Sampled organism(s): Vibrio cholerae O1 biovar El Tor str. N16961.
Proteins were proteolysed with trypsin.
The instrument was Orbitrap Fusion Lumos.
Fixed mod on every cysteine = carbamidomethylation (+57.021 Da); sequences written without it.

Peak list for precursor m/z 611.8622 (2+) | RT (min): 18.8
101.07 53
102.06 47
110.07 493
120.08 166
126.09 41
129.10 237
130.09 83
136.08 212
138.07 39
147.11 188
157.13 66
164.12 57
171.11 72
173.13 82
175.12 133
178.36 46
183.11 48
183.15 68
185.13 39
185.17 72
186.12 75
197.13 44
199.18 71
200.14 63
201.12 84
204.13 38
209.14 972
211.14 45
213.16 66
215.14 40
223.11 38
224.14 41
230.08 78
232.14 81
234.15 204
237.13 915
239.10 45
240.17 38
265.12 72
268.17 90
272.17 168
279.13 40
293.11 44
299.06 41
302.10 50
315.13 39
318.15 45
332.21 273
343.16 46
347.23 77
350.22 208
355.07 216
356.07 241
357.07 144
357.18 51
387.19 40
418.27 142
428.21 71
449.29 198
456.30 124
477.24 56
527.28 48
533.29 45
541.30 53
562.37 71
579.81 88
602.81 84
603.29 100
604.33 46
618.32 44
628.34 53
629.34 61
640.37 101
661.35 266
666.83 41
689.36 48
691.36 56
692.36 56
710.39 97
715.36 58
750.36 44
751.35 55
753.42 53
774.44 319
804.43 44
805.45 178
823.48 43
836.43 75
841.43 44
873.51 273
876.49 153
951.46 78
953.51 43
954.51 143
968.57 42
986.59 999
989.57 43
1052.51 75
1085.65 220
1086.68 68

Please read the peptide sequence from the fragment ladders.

Precursor record: m/z 611.8622 | charge 2+ | neutral mass 1221.710 Da.

y series, read from the C-terminus, beginning at water plus a proton (19.018):
y1 147.11: +128.09 = K
y2 234.15: +87.04 = S
y3 347.23: +113.08 = L/I
y4 418.27: +71.04 = A
y5 533.29: +115.02 = D
y6 604.33: +71.04 = A
y7 661.35: +57.02 = G
y8 774.44: +113.09 = L/I
y9 873.51: +99.07 = V
y10 986.59: +113.08 = L/I
y11 1085.65: +99.06 = V
Mass difference, last y ion to MH+: 137.07 = H

b series, N-terminal end first, starting from the mass of a proton (1.007):
b2 237.13: +236.12 = a gap that may be H + V (this step gives no order)
b3 350.22: +113.09 = L/I
b4 449.29: +99.07 = V
b5 562.37: +113.08 = L/I
b 805.45: +243.08 = a gap that may be D + Q, or E + N (this step gives no order)
b 876.49: +71.04 = A
MH+ - H2O - last b ion: 328.22 = unidentified residues

The peptide HVLVIGADALSK is the match, with a theoretical mass of 1221.708 Da. Note that the steps do not separate L from I.

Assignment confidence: 0.99
Fragment matches: 147.11 [y1], 234.15 [y2], 347.23 [y3], 418.27 [y4], 533.29 [y5], 604.33 [y6], 661.35 [y7], 774.44 [y8], 873.51 [y9], 986.59 [y10], 1085.65 [y11], 237.13 [b2], 350.22 [b3], 449.29 [b4], 562.37 [b5], 805.45 [b8], 876.49 [b9], 129.10 [y1-H2O], 130.09 [y1-NH3], 968.57 [y10-H2O], 332.21 [b3-H2O], 209.14 [a2], 157.13 [AL-CO internal], 171.11 [IG internal], 173.13 [LS-CO internal], 183.11 [LS-H2O internal], 185.13 [AL internal], 185.17 [VL-CO internal], 201.12 [LS internal], 213.16 [VL internal], 315.13 [GADA internal], 357.18 [IGAD internal], 387.19 [DALS internal], 110.07 [immonium H]